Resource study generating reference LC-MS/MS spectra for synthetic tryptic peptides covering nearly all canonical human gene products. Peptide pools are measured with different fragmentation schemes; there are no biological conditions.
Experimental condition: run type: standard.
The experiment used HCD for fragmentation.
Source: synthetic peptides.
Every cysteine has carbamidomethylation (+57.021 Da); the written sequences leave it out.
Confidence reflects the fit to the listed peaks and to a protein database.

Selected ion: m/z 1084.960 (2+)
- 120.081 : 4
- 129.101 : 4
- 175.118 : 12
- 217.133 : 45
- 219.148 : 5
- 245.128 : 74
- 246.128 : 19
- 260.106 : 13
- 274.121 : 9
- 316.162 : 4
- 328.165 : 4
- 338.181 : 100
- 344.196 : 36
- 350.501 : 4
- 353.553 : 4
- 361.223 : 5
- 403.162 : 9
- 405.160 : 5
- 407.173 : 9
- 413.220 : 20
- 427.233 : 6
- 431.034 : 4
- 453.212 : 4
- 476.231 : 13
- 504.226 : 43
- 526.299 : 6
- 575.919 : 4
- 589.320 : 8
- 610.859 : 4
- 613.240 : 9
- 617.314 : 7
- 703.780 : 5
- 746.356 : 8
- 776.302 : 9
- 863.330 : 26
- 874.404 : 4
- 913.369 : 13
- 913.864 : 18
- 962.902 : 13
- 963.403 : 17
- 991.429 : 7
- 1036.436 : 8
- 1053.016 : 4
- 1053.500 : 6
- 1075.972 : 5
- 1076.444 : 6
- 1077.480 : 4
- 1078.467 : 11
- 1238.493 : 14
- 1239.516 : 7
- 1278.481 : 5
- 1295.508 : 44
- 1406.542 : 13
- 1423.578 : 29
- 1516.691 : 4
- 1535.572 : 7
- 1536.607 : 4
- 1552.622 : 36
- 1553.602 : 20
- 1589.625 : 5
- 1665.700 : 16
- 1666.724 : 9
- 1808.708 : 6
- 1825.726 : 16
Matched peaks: 175.12 y1 +R; 338.18 y2 +Y; 453.21 y3 +D; 613.24 y4 +C; 776.30 y5 +Y; 863.33 y6 +S; 991.43 y7 +K; 1078.47 y8 +S; 1238.49 y9 +C; 1295.51 y10 +G; 1423.58 y11 +Q; 1552.62 y12 +E; 1665.70 y13 +I; 1825.73 y14 +C; 913.37 y14++; 962.90 y15++ +V; 1036.44 y16++ +F; 245.13 b2 +PF; 344.20 b3 +V; 504.23 b4 +C; 617.31 b5 +I; 746.36 b6 +E; 874.40 b7 +Q; 1278.48 y10-NH3; 1406.54 y11-NH3; 703.78 y11-NH3++; 1535.57 y12-NH3; 1808.71 y14-NH3; 217.13 a2; 476.23 a4; 589.32 a5; 1075.97 p-H2O++; 1076.44 p-NH3++; 246.13 internal-CI-CO; 260.11 internal-VC; 274.12 internal-CI; 403.16 internal-CIE; 407.17 internal-FVC; 120.08 immonium F; 913.86 y14++ iso1; 963.40 y15++ iso1
Assignment: PFVCIEQGCSKSYCDYR
Probability: 99%
Monoisotopic mass: 2167.9125 Da; Explained intensity: 84%; Backbone bonds with an ion: 16 of 16; Measured neutral mass: 2167.905 Da